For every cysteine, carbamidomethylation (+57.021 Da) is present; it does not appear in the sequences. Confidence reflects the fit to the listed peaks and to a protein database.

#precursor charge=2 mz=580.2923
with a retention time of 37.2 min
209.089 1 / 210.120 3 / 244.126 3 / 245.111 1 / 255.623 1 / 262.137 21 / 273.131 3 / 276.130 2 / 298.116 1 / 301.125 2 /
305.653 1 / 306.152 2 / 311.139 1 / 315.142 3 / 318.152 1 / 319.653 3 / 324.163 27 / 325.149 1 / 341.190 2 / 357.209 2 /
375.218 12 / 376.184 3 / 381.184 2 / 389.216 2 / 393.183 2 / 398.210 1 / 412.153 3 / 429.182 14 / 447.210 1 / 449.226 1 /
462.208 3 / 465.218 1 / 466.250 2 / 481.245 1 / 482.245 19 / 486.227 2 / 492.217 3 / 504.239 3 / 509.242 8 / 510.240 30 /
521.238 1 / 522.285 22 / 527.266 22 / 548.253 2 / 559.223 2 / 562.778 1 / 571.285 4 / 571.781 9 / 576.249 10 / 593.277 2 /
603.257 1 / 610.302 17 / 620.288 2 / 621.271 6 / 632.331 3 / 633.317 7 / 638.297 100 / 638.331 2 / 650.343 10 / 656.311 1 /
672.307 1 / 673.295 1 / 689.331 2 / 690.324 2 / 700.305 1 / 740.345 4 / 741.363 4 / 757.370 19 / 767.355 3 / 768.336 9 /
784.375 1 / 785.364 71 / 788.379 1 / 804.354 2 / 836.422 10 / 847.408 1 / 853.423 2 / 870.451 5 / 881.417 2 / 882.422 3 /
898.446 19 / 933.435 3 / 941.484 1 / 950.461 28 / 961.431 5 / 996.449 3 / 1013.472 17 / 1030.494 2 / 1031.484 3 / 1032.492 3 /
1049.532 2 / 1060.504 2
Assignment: LHWSNFLDK
Estimated probability: 80%
Fragment matches: y2 (262.137), y3 (375.218), y4 (522.285), b5 (638.297), b5 2+ (319.653), b6 (785.364), b6 2+ (393.183), b7 (898.446), b8 (1013.472), y2-H2O (244.126), y2-NH3 (245.111), y3-H2O (357.209), b5-H2O (620.288), b5-NH3 (621.271), b5-NH3 2+ (311.139), b6-H2O (767.355), b6-NH3 (768.336), b7-NH3 (881.417), b8-NH3 (996.449), a5 (610.302), a6 (757.370), a7 (870.451), p-H2O 2+ (571.285), p-NH3 2+ (571.781), int FLD (376.184)

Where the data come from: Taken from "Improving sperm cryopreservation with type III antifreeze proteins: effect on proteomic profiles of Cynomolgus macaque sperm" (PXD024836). Sample conditions: organism: Macaca fascicularis; material: sperm. Proteolytic enzyme: trypsin. These spectra were measured on timsTOF Pro.